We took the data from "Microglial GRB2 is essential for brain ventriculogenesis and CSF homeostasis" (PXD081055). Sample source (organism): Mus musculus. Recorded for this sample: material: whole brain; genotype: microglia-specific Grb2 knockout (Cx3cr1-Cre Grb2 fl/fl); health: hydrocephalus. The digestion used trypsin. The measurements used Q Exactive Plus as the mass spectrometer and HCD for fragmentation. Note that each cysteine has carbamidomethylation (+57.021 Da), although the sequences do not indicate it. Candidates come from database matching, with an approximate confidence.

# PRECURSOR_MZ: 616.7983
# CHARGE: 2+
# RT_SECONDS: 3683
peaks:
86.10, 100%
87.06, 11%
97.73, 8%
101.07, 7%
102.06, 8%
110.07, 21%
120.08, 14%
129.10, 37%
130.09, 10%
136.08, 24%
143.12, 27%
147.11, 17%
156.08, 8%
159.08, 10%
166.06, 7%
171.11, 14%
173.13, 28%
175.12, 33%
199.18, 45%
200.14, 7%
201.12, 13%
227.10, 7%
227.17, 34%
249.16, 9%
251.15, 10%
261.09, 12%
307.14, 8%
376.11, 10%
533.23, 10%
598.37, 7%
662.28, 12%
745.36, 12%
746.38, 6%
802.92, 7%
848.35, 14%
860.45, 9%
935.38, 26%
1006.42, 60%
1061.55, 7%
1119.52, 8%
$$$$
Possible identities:
1) ILASWEENDR	99%
Formula: C53H81N15O19
Monoisotopic mass: 1231.5833 Da
Precursor error: -1.0 ppm
Intensity explained: 52%
Bond coverage: 7 of 9
From protein: Serine/threonine-protein phosphatase 6 regulatory subunit 1 (Ppp6r1, Q7TSI3)
Protein positions: 443-452
Organism: Mus musculus
Observed mass: 1231.582 Da
Order not shown by the fragments: E7-D9
Annotation: y1 (175.12); y4 (533.23); y5 (662.28); y6 (848.35); y7 (935.38); y8 (1006.42); y9 (1119.52); b2 (227.17); a2 (199.18); int AS (159.08); Imm-L/I (86.10); Imm-N (87.06); Imm-E (102.06)